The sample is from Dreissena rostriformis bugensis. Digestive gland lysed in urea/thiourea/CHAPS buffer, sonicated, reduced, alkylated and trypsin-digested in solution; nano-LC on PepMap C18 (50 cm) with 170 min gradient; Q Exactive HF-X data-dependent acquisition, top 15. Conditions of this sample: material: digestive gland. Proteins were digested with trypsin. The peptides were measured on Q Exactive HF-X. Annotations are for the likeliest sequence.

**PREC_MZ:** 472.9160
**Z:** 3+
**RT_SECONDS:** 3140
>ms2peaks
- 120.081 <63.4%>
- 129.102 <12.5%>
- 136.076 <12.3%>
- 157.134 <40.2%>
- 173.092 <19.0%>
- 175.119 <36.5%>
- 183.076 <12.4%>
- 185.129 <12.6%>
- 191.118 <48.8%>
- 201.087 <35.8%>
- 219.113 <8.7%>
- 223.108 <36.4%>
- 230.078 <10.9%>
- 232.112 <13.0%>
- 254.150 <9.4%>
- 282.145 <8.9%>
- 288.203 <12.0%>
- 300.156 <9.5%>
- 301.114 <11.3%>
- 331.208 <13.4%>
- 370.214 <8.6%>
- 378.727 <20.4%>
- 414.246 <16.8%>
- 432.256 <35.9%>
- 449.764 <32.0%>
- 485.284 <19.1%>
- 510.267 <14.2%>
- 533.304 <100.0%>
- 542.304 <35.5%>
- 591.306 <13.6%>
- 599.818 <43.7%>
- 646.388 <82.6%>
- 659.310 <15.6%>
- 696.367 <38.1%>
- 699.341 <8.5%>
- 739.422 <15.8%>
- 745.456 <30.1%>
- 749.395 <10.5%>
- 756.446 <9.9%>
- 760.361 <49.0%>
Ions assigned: 533.30 is y10-H2O^2, 120.08 is imm F, 191.12 is a2, 599.82 is y11^2, 175.12 is y1, 542.30 is y10^2, 449.76 is y8^2, 378.73 is y6^2, 485.28 is y9^2, 414.25 is y7^2, 739.42 is y6-NH3, 591.31 is y11-NH3^2, 301.11 is int. DNA, 230.08 is int. DN, 756.45 is y6, 219.11 is b2, 370.21 is y6-NH3^2
Putative peptide: AFDNAAAPSQLRR
How sure: 0.99
Mods: none
Chemical formula: C60H97N21O19
Calculated monoisotopic mass: 1415.7270 Da
Matched intensity: 48%
Protein match: Tektin (DPMN_034403, A0A9D4M8L3)
Measured neutral mass: 1415.726 Da